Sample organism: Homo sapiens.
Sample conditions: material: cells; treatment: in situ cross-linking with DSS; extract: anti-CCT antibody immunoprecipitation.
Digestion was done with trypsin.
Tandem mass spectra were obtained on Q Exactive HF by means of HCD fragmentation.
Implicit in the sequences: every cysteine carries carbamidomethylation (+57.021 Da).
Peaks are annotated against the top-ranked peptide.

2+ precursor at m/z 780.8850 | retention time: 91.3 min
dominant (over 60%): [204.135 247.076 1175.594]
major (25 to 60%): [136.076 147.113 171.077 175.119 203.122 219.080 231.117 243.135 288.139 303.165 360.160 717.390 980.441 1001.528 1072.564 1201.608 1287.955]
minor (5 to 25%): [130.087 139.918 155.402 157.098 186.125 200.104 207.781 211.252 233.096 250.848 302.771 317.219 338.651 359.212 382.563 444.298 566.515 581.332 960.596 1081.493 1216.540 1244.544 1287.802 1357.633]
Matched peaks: b2 247.076; y2 204.135; a2 219.080; Y immonium 136.076; y10 1072.564; y9 1001.528; y11 1201.608; b9 980.441; int LE 243.135; y1 147.113; b3 360.160; y2-H2O 186.125; b11 1244.544; y1-NH3 130.087; b12 1357.633; y5 581.332; y3 317.219; b10 1081.493
Sequence: DMLEAGILDTYLGK + a sodium ion in place of a proton (+21.982 Da) (site open) - fairly high
Protein: T-complex protein 1 subunit theta (CCT8, P50990)
Protein positions: 491-504
Observed mass: 1559.755 Da